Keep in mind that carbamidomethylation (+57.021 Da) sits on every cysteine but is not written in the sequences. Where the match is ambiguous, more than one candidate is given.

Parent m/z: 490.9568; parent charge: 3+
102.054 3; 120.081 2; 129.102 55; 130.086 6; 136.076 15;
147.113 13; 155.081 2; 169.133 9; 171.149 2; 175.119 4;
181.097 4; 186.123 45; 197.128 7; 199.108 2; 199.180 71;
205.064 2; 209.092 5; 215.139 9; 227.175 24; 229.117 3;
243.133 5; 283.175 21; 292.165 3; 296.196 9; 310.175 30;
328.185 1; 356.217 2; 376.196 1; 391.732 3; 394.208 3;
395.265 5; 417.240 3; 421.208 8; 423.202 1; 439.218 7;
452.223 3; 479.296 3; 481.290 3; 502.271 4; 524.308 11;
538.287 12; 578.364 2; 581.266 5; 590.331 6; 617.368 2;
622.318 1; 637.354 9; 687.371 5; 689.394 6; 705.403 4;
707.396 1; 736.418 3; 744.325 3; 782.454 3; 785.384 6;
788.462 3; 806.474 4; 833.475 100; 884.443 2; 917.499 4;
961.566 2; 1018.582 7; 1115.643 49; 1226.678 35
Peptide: IIEPGKPVVVEYK (firm)
Mods: none
Formula: C70H115N15O19
Monoisotopic mass: 1469.8494 Da
Source protein: Uncharacterized protein (SMACR_04591, A0A8S9A4V3)
Observed mass: 1469.849 Da
Cleavage: one end was not made by the enzyme
Order taken from the database: none
Identified fragments: 147.11 y1, 310.18 y2, 439.22 y3, 538.29 y4, 637.35 y5, 736.42 y6, 833.48 y7, 417.24 y7 2+, 961.57 y8, 481.29 y8 2+, 1018.58 y9, 1115.64 y10, 227.18 b2, 356.22 b3, 129.10 y1-H2O, 130.09 y1-NH3, 292.17 y2-H2O, 421.21 y3-H2O, 1226.68 y11-H2O, 199.18 a2, 155.08 internal-PG, 169.13 internal-PV-CO, 186.12 internal-GK, 197.13 internal-PV, 215.14 internal-IE-CO, 229.12 internal-VE, 243.13 internal-IE, 283.18 internal-PGK, 296.20 internal-PVV, 328.19 internal-VVE, 395.27 internal-PVVV, 479.30 internal-PGKPV, 524.31 internal-PVVVE, 578.36 internal-PGKPVV, 687.37 internal-PVVVEY, 102.05 imm E, 136.08 imm Y

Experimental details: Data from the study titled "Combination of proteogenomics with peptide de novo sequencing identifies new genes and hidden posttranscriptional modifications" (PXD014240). The sample originates from Sordaria macrospora. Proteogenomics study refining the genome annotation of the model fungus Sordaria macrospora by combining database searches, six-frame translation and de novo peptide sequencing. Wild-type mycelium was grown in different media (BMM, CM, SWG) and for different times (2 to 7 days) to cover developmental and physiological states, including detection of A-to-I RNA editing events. Experimental condition: strain: R19027 (wild type); genotype: wild type; genome: PRJNA391581; material: mycelium; time: 7 days; medium: BMM liquid medium; method: trypsin digestion, pH 8. The protease used was trypsin.